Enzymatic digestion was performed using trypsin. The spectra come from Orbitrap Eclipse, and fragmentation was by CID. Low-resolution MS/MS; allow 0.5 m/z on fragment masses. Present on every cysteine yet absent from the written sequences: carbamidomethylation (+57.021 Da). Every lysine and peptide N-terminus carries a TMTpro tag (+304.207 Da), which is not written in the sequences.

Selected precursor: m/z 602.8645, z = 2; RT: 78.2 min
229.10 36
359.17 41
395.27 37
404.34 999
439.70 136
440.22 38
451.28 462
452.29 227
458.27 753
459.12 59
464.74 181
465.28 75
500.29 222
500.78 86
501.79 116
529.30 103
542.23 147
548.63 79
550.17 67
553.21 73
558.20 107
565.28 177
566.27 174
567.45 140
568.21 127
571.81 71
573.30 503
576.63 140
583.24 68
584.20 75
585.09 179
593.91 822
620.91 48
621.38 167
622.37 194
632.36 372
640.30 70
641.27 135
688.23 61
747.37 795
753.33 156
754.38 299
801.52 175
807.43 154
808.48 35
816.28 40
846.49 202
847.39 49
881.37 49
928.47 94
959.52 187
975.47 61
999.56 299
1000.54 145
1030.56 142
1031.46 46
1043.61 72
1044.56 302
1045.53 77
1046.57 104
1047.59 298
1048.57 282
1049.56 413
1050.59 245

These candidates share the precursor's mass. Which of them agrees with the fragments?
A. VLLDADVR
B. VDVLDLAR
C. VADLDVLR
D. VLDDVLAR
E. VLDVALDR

Answer: D
Series b and y, matched ions: 5 for A, 6 for B, 3 for C, 11 for D and 6 for E.

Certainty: 99%
Fragment assignments: 229.10 is y2-NH3 | 359.17 is y3 | 404.34 is b1 | 440.22 is y4-H2O | 458.27 is y4 | 459.12 is y4 M+1 | 573.30 is y5 | 593.91 is precursor-H2O(2+) | 632.36 is b3 | 688.23 is y6 | 747.37 is b4 | 801.52 is y7 | 846.49 is b5 | 847.39 is b5 M+1 | 959.52 is b6 | 1030.56 is b7 | 1031.46 is b7 M+1